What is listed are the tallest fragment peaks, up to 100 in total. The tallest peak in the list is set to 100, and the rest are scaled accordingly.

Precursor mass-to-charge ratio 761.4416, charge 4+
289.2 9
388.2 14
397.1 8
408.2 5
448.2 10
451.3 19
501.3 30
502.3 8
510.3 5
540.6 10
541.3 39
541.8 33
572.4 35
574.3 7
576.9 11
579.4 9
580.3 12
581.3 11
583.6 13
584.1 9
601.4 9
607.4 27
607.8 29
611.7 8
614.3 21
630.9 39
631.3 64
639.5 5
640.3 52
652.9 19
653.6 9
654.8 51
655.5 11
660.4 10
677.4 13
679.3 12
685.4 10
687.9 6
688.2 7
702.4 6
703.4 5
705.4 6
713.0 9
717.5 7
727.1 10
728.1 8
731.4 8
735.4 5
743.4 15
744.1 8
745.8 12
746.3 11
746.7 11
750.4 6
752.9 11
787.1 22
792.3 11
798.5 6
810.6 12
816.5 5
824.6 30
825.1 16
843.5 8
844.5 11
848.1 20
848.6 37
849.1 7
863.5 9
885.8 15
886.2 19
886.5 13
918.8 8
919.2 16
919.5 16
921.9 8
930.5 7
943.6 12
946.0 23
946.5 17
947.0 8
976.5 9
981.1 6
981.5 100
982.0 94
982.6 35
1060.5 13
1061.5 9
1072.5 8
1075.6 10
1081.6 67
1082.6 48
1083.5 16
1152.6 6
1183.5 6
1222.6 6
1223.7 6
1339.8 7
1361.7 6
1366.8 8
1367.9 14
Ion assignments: {"y2": 289.2, "y3": 388.2, "y4": 501.3, "y5": 572.4, "y6": 685.4, "y10": 1081.6, "y10^2+": 541.3, "y11": 1152.6, "y11^2+": 576.9, "b3": 574.3, "b4": 702.4, "b7^2+": 652.9, "b9^2+": 746.3, "b10^2+": 810.6, "b13^2+": 946.0, "b14^2+": 981.5, "y4 13C": 502.3, "y10 13C": 1082.6}
Best hit: [TMTpro]-LGVQLGK[TMTpro]DAEEAAAPGELLAIVNR (0.99)
Modified residues: a TMTpro tag on the N-terminus and a TMTpro tag on K7; Chemical formula: C122[13C]14H230N32[15N]4O41; Calculated monoisotopic mass: 3041.7370 Da; Precursor error: +0.1 ppm; Cleavages seen: 12 of 23; Protein's organism: Streptomyces formicae; Neutral mass: 3041.737 Da; Order not fixed by the main ion series: L1-V3, L5-K7, D8-A9, E11-A13, P15-L18, N23-R24

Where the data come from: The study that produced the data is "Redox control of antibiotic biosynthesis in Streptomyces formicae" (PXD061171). Sample source (organism): Streptomyces formicae. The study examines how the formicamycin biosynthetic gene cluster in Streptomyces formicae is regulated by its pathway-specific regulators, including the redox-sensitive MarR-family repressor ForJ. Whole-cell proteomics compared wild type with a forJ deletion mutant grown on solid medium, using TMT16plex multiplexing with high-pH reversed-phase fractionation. Experimental condition: material: whole-cell biomass; medium: SFM agar; time: 5 days growth. Protein cleavage by trypsin. Instrument used: Orbitrap Eclipse. Fragmentation used: CID. Fragment m/z values are accurate only to about 0.5.